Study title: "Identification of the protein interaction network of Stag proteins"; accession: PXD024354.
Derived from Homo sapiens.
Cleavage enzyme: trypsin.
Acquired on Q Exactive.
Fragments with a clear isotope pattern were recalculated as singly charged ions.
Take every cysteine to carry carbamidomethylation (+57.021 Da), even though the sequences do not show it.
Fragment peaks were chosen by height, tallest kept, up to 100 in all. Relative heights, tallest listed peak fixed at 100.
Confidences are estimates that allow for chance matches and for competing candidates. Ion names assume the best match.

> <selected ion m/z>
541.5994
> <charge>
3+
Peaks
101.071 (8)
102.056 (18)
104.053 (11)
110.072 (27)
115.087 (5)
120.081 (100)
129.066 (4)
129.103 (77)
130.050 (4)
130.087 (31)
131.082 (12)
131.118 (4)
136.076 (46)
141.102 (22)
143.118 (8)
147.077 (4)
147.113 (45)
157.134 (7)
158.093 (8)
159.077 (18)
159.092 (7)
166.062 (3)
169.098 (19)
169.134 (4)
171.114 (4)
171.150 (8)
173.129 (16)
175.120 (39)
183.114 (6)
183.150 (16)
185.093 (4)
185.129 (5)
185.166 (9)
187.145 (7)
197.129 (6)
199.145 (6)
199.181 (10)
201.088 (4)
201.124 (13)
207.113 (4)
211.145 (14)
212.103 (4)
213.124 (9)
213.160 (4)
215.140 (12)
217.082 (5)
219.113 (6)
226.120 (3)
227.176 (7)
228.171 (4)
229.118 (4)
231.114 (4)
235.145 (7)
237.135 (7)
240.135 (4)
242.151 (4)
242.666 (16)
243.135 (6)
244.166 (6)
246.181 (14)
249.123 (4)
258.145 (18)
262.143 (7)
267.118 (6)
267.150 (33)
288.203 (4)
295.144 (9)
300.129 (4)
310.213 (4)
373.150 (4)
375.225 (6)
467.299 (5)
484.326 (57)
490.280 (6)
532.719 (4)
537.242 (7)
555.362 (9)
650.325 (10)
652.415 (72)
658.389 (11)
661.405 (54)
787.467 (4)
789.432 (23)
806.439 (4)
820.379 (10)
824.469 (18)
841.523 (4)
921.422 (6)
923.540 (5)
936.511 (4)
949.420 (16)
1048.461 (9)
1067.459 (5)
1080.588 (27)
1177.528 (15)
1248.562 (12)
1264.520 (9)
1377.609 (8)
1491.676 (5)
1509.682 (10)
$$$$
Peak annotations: [(147.11, "y1"), (246.18, "y2"), (375.23, "y3"), (1067.46, "y9"), (1509.68, "y13"), (201.12, "b2"), (820.38, "b7"), (949.42, "b8"), (1177.53, "b10"), (1248.56, "b11"), (1377.61, "b12"), (129.10, "y1-H2O"), (130.09, "y1-NH3"), (228.17, "y2-H2O"), (1491.68, "y13-H2O"), (183.11, "b2-H2O"), (173.13, "a2"), (921.42, "a8"), (102.06, "imm E")]
Peptide candidates:
* LSELLPEEVEAEVK + a calcium ion in place of two protons (+37.947 Da) (site open) - good
Precursor neutral mass: 1621.776 Da